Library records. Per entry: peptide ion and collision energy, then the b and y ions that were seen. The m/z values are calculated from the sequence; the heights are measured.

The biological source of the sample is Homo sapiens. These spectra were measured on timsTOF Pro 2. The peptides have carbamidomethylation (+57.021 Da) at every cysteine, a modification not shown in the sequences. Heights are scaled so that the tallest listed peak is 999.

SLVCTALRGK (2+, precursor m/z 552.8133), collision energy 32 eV
201.123	230 b2
204.134	177 y2
300.192	219 b3
360.235	181 y3
473.319	188 y4
544.357	145 y5
645.404	544 y6
805.435	999 y7
901.492	19 b8
904.503	380 y8
958.514	135 b9

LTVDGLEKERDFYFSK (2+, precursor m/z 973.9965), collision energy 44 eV
381.213	769 y3
429.234	999 b4
486.256	792 b5
691.345	712 y5
1091.516	505 y8

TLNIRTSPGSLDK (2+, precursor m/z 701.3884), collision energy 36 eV
215.139	109 b2
262.140	274 y2
329.182	475 b3
442.266	503 b4
519.277	999 y5
598.367	218 b5
616.330	467 y6
699.415	334 b6
703.362	971 y7
786.447	250 b7
960.511	359 y9
1027.553	330 b10
1073.595	242 y10
1140.637	214 b11
1187.638	383 y11
1255.664	214 b12

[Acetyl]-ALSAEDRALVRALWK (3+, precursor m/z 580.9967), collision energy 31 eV
446.276	347 y3
485.254	112 b9^2
556.856	453 y9^2
648.357	336 b12^2
673.414	271 y5
678.891	386 y11^2
704.899	25 b13^2
714.410	383 y12^2
757.926	999 y13^2
772.483	115 y6
785.379	101 b7
797.939	269 b14^2
814.468	685 y14^2

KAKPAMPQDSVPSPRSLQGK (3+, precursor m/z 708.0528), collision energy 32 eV
332.193	538 y3
425.287	622 b4
534.812	692 y10^2
577.305	930 b11^2
578.328	845 y11^2
627.365	522 b6
748.397	569 y14^2
785.463	377 y7
849.436	507 y16^2
897.962	999 y17^2
967.503	838 b9
969.548	69 y9
1153.603	692 b11
1398.734	423 y13

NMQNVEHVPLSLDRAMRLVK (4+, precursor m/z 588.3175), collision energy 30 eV
246.091	53 b2
359.265	46 y3
374.149	106 b3
427.185	76 b7^2
437.276	106 y7^2
476.719	14 b8^2
488.192	68 b4
587.261	80 b5
594.848	68 y10^2
625.303	38 b11^2
651.390	67 y11^2
699.916	999 y12^2
716.303	47 b6
717.444	49 y6
749.450	46 y13^2
817.980	150 y14^2
853.362	66 b7
882.501	130 y15^2
932.035	52 y16^2
952.431	45 b8
989.057	82 y17^2
1053.086	65 y18^2

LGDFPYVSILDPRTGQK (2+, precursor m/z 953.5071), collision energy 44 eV
286.140	516 b3
433.208	404 b4
433.241	558 y4
686.394	999 y6
693.324	872 b6
792.393	452 b7
801.421	345 y7
914.505	468 y8
992.509	335 b9
1027.589	271 y9
1105.593	335 b10
1114.621	133 y10
1213.690	197 y11
1220.620	457 b11
1376.753	367 y12
1473.774	244 b13
1473.806	58 y13